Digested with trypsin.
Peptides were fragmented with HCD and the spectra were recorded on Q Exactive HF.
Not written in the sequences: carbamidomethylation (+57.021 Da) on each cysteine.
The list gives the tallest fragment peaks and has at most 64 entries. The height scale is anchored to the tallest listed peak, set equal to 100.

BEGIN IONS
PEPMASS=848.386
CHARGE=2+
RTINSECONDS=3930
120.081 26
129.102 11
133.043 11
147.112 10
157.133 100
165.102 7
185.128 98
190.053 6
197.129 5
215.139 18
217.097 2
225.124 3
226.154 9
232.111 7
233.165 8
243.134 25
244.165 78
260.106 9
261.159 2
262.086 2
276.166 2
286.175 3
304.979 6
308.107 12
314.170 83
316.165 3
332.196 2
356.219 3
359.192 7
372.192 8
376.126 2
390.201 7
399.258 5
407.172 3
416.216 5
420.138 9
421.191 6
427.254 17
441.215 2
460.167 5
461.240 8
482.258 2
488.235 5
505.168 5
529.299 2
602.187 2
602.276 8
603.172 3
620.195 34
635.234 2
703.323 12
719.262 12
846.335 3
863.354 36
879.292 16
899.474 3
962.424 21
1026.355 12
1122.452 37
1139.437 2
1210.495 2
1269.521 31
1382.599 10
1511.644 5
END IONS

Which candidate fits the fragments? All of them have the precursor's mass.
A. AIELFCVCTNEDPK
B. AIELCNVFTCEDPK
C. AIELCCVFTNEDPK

A, namely AIELFCVCTNEDPK.

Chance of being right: 99%
Assigned peaks: [(147.112, "y1+ +K"), (244.165, "y2+ +P"), (359.192, "y3+ +D"), (488.235, "y4+ +E"), (602.276, "y5+ +N"), (703.323, "y6+ +T"), (863.354, "y7+ +C"), (962.424, "y8+ +V"), (1122.452, "y9+ +C"), (1269.521, "y10+ +F"), (1382.599, "y11+ +L"), (1511.644, "y12+ +E"), (185.128, "b2+ +AI"), (314.170, "b3+ +E"), (427.254, "b4+ +L"), (129.102, "y1-H2O+"), (226.154, "y2-H2O+"), (846.335, "y7-NH3+"), (157.133, "a2+"), (286.175, "a3+"), (399.258, "a4+"), (215.139, "IE-CO internal"), (225.124, "IE-H2O internal"), (232.111, "CV-CO internal"), (233.165, "LF-CO internal"), (243.134, "IE internal"), (260.106, "CV internal"), (261.159, "LF internal"), (262.086, "CT internal"), (308.107, "FC internal"), (356.219, "IEL internal"), (372.192, "ELF-H2O internal"), (376.126, "CTN internal"), (390.201, "ELF internal"), (407.172, "FCV internal"), (420.138, "CVC internal"), (421.191, "LFC internal"), (460.167, "TNED internal"), (505.168, "CTNE internal"), (120.081, "immonium F"), (133.043, "immonium C(cam)")]